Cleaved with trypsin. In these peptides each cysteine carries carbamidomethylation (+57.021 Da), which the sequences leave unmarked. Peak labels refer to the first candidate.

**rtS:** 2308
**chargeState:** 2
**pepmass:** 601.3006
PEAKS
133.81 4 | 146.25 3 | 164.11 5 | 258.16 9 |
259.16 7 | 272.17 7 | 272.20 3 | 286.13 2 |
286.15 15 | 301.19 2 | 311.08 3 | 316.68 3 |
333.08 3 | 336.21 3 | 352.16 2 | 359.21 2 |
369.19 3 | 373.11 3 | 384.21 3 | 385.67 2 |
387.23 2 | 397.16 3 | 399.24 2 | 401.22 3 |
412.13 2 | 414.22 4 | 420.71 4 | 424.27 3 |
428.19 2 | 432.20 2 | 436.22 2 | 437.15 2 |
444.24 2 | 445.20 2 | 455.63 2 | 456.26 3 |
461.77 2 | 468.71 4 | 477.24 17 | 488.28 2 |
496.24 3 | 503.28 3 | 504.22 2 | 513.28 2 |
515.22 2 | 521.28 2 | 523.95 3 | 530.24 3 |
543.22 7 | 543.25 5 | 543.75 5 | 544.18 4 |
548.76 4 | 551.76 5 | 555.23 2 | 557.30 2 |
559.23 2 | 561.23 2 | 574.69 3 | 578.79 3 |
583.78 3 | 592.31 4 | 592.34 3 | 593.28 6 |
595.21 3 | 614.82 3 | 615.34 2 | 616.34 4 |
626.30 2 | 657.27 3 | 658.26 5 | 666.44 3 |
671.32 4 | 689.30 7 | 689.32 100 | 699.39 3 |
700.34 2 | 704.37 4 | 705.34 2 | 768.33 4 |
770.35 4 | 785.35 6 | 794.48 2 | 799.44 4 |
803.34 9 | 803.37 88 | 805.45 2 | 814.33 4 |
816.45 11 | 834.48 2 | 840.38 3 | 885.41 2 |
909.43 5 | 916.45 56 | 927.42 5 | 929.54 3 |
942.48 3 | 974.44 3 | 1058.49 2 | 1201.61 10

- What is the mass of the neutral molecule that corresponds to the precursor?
  Take the m/z, subtract 1.00728, multiply what remains by 2, and you get 1200.587 Da.

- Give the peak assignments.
  689.32 [y_6], 803.37 [y_7], 916.45 [y_8], 477.24 [y_4], 286.15 [b_2], 258.16 [a_2], 543.22 [int PDCGL], 785.35 [y_7-H2O], 543.75 [y_9-NH3++ isotope], 551.76 [y_9++], 543.25 [y_9-NH3++], 671.32 [y_6-H2O], 592.31 [precursor-H2O++], 373.11 [int PDC], 513.28 [b_4], 885.41 [b_7], 399.24 [b_3]

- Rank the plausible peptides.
  1. VWINPDCGLK | 99%